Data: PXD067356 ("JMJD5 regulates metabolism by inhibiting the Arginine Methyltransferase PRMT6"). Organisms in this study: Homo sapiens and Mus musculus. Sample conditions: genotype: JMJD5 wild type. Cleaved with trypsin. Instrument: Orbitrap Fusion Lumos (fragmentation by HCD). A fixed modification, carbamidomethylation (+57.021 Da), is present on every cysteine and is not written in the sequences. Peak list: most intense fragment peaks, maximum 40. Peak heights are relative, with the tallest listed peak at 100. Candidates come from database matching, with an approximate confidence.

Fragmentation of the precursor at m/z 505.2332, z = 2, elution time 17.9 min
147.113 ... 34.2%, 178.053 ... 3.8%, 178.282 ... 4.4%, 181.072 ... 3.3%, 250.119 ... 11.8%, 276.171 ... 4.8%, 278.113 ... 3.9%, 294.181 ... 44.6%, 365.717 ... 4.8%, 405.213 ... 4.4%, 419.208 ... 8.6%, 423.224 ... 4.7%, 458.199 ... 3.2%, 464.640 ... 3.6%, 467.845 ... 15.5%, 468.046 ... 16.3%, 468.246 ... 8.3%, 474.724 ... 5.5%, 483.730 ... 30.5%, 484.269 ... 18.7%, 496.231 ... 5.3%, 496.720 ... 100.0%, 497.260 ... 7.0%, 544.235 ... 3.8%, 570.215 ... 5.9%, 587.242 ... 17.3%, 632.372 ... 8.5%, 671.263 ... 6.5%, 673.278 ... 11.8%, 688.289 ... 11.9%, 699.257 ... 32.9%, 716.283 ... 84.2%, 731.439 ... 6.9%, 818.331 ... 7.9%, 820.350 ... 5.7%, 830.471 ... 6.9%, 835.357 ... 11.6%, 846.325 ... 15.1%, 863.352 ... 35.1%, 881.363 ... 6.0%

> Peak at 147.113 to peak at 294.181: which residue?
It works out to 147.068, which fits phenylalanine (F) (residue mass 147.068).

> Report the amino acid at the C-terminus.
Lysine (K)

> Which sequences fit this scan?
- [Carbamyl]-EREEEFK (85%)

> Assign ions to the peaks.
147.11 (y1), 276.17 (y2-H2O), 294.18 (y2), 405.21 (y3-H2O), 419.21 (y6++), 423.22 (y3), 458.20 (b3), 496.23 (prec-H2O++), 496.72 (prec-NH3++), 544.24 (int REEE), 570.22 (b4-NH3), 587.24 (b4), 688.29 (a5), 699.26 (b5-NH3), 716.28 (b5), 835.36 (a6), 846.33 (b6-NH3), 863.35 (b6)

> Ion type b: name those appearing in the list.
b3, b4, b5 and b6.

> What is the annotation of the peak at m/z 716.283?
m/z 716.283 is due to b5, that is, the first 5 residues (EREEE), charge 1+.